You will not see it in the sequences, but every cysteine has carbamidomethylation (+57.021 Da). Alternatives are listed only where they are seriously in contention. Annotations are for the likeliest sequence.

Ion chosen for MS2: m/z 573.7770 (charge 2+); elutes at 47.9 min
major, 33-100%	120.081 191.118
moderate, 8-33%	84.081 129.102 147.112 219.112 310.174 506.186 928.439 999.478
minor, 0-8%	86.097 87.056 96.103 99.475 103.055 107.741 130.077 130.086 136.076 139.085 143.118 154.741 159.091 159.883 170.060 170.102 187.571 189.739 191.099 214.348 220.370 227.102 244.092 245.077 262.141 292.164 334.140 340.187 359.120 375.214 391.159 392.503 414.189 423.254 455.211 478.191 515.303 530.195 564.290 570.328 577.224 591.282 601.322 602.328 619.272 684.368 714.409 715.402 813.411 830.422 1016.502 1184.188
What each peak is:
147.112  y(1)
310.174  y(2)
423.254  y(3)
570.328  y(4)
684.368  y(5)
813.411  y(6)
928.439  y(7)
999.478  y(8)
219.112  b(2)
334.140  b(3)
577.224  b(5)
129.102  y(1)-H2O
130.086  y(1)-NH3
292.164  y(2)-H2O
191.118  a(2)
244.092  int EN
245.077  int DE
359.120  int DEN
391.159  int ENF
506.186  int DENF
84.081  imm(K-NH3)
86.097  imm(L/I)
87.056  imm(N)
120.081  imm(F)
136.076  imm(Y)
Hits: {"FADENFIYK": "99%"}
Modified residues: none
Elemental formula: C55H75N11O16
Monoisotopic mass: 1145.5393 Da
Error: +0.1 ppm
Explained intensity: 79%
Bonds covered: 8 of 8
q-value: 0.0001
Protein: Peptidyl-prolyl cis-trans isomerase (ASPBRDRAFT_42598, A0A1L9UMX5)
Organism: Aspergillus brasiliensis
Residues the ladder does not order: none

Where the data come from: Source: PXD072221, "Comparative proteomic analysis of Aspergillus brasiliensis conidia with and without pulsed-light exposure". The sample originates from Aspergillus brasiliensis CBS 101740. Recorded for this sample: strain: CBS 101740; material: conidia; treatment: pulsed light; dose: 1.24 J/cm2. Proteins were subjected to digestion with trypsin. MS/MS acquired on Q Exactive HF.